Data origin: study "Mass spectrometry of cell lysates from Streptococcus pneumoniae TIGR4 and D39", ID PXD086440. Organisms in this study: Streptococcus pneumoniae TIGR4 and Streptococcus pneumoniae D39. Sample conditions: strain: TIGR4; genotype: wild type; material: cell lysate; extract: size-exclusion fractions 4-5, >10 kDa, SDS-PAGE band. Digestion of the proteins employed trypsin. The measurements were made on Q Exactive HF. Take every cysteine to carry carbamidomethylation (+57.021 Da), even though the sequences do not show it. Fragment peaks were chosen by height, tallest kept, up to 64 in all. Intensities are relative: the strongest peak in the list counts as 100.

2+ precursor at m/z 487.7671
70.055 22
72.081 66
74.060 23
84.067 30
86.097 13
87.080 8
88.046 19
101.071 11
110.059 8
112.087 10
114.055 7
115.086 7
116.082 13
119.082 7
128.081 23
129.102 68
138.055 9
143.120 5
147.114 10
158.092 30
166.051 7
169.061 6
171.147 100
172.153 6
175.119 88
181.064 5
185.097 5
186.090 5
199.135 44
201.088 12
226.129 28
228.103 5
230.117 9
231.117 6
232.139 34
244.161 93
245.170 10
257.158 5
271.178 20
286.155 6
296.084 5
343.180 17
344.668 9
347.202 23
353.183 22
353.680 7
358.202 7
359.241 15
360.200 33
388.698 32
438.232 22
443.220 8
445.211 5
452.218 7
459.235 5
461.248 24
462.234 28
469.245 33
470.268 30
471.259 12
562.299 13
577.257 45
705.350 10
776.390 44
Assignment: VVAKDDATR
Estimated probability: 0.99
Mods: none; Calculated monoisotopic mass: 973.5193 Da; Mass error: +0.4 ppm; Backbone bonds with an ion: 7 of 8; Organism: Streptococcus pneumoniae; Precursor neutral mass: 973.520 Da
Assigned peaks:
- 175.119: y(1) +R
- 347.202: y(3) +AT
- 462.234: y(4) +D
- 577.257: y(5) +D
- 705.350: y(6) +K
- 353.183: y(6)^2+
- 776.390: y(7) +A
- 388.698: y(7)^2+
- 438.232: y(8)^2+ +V
- 257.158: b(5)^2+
- 158.092: y(1)-NH3
- 445.211: y(4)-NH3
- 344.668: y(6)-NH3^2+
- 171.147: a(2)
- 72.081: Imm-V
- 74.060: Imm-T
- 112.087: Imm-R-NH3